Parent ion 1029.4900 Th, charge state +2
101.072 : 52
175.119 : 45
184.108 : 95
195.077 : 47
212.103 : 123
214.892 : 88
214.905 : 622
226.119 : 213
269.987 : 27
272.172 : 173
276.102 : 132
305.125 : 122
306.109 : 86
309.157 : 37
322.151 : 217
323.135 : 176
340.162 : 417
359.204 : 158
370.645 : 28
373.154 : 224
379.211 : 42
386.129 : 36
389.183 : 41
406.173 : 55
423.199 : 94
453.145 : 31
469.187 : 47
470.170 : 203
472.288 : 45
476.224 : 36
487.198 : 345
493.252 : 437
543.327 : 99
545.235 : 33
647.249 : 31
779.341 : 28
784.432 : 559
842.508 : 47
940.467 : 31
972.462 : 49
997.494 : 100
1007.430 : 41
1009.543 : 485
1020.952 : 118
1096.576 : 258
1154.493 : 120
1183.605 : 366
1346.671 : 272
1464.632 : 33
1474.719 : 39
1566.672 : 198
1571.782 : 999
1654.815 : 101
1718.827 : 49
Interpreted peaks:
175.119	y1 +R
272.172	y2 +P
359.204	y3 +S
472.288	y4 +L
543.327	y5 +A
784.432	y8 +PGS
1009.543	y10 +PQ
1096.576	y11 +S
1183.605	y12 +S
1346.671	y13 +Y
1474.719	y14 +Q
1571.782	y15 +P
1718.827	y16 +M[Oxidation]
972.462	y18 2+ +PQ
212.103	b2 +NP
340.162	b3 +Q
487.198	b4 +M[Oxidation]
1654.815	y16-CH4SO
940.467	y18-CH4SO 2+
195.077	b2-NH3
322.151	b3-H2O
323.135	b3-NH3
423.199	b4-CH4SO
469.187	b4-H2O
470.170	b4-NH3
184.108	a2
997.494	precursor-CH4SO 2+
226.119	int(PQ)
276.102	int(QM[Oxidation])
373.154	int(PQM[Oxidation])
389.183	int(PQY)
101.072	Q immonium
Top candidate: NPQM[Oxidation]PQYSSPQPGSALSPR
Chance of being right: 99%
Also possible: nothing close
Mods: oxidation on M4
Calculated mass: 2056.9636 Da
Intensity explained: 73%
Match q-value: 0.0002
From protein: AT-rich interactive domain-containing protein 1A (ARID1A, O14497)
Taxon: Homo sapiens
Measured neutral mass: 2056.965 Da

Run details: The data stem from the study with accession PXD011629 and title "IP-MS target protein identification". Recorded for this sample: material: SDS-PAGE gel band of immunoprecipitate; treatment: immunoprecipitation with monoclonal antibody; extract: antibody pull-down, in-gel digest. The proteins underwent trypsin digestion. Spectra were acquired by HCD fragmentation.